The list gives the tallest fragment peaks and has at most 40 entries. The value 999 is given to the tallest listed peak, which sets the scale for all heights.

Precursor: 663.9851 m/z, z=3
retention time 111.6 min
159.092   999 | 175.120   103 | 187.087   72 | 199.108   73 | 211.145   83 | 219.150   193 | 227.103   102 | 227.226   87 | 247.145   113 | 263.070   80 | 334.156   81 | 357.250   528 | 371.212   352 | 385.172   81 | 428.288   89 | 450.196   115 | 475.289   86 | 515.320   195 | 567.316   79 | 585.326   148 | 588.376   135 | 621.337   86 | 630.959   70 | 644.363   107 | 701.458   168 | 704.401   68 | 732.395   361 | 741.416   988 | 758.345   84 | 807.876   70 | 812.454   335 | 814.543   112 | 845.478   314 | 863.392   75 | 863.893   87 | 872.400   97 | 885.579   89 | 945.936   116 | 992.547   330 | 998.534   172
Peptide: VFEVSLADLQNDEVAFR, carrying a potassium ion in place of a proton (+37.956 Da) at an undetermined site
Match confidence: toss-up
Measured neutral mass: 1988.933 Da
Assignments: 175.120 = y1, 219.150 = a2, 247.145 = b2, 621.337 = y5, 630.959 = y16+++, 758.345 = y13++, 807.876 = y14++, 863.392 = y15-H2O++, 863.893 = y15-NH3++, 872.400 = y15++, 945.936 = y16++

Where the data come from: Sample from Danio rerio. For digestion, trypsin was used. Fragmentation: HCD.